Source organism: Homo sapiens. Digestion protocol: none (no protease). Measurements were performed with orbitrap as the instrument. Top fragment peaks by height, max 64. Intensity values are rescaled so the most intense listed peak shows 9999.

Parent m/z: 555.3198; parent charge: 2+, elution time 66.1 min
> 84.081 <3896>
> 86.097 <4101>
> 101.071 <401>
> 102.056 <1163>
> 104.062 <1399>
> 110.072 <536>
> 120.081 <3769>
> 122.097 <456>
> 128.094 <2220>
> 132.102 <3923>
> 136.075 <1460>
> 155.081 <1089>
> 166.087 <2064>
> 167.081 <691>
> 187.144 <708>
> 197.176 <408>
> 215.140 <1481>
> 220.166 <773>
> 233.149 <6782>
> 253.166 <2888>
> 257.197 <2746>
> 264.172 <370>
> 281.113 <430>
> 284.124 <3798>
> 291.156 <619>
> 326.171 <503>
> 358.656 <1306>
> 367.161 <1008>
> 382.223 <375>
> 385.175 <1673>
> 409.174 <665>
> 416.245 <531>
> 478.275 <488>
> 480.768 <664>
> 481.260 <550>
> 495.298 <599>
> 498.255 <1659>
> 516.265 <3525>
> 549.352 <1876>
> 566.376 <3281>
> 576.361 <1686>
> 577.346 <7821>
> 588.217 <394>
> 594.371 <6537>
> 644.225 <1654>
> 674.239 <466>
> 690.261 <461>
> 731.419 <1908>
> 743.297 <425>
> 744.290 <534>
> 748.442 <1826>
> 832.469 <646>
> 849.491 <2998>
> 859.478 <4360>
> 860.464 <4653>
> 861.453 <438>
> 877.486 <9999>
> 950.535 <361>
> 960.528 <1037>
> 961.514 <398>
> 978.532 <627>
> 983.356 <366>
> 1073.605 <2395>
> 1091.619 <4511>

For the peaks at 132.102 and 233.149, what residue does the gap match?
The gap is 101.047, which matches threonine (T), residue mass 101.048.

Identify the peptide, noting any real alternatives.
  QPRLVPGETL, 0.99

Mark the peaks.
86.10 [immonium L/I], 101.07 [a1], 102.06 [immonium E], 132.10 [y1], 155.08 [internal PG], 215.14 [y2-H2O], 233.15 [y2], 284.12 [internal PGE], 382.22 [b3], 478.28 [b4-NH3], 480.77 [b9-H2O++], 481.26 [b9-NH3++], 495.30 [b4], 498.26 [y5-H2O], 516.27 [y5], 566.38 [a5], 576.36 [b5-H2O], 577.35 [b5-NH3], 594.37 [b5], 731.42 [b7-NH3], 748.44 [b7], 849.49 [a8], 859.48 [b8-H2O], 860.46 [b8-NH3], 877.49 [b8], 950.54 [a9], 960.53 [b9-H2O], 961.51 [b9-NH3], 978.53 [b9]